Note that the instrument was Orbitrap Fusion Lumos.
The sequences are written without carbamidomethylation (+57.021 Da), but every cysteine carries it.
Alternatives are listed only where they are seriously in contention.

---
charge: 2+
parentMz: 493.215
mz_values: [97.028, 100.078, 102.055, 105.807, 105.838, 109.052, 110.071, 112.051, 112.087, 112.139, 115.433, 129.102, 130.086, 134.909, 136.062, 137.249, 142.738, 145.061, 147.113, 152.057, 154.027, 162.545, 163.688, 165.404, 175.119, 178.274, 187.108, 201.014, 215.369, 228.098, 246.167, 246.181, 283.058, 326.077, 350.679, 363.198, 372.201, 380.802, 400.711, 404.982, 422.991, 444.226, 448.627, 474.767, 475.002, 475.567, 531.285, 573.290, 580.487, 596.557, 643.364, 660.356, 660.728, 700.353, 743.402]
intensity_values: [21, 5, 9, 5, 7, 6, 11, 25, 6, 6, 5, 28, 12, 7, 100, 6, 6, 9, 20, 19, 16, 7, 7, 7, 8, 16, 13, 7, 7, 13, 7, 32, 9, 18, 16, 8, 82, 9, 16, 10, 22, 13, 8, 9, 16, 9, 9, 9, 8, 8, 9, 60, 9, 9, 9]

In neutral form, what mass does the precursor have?
Taking the proton mass 1.00728 off the m/z and then multiplying by 2 gives 984.415 Da.

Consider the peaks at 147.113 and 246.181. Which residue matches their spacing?
The two peaks differ by 99.068; this matches valine (V), residue mass 99.068.

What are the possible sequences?
SGT(+79.97)PTSEVK - 98%

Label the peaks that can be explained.
* 102.055 = immonium E
* 129.102 = y1-H2O
* 130.086 = y1-NH3
* 145.061 = b2
* 147.113 = y1
* 228.098 = b3-H3PO4
* 246.181 = y2
* 326.077 = b3
* 372.201 = y7-H3PO4 2+
* 400.711 = y8-H3PO4 2+
* 444.226 = precursor-H3PO4 2+
* 660.356 = y6

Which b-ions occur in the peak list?
b2 and b3.

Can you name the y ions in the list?
y1, y2 and y6.

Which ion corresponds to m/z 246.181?
The ion y2 accounts for m/z 246.181: the last 2 residues (VK), charge 1+.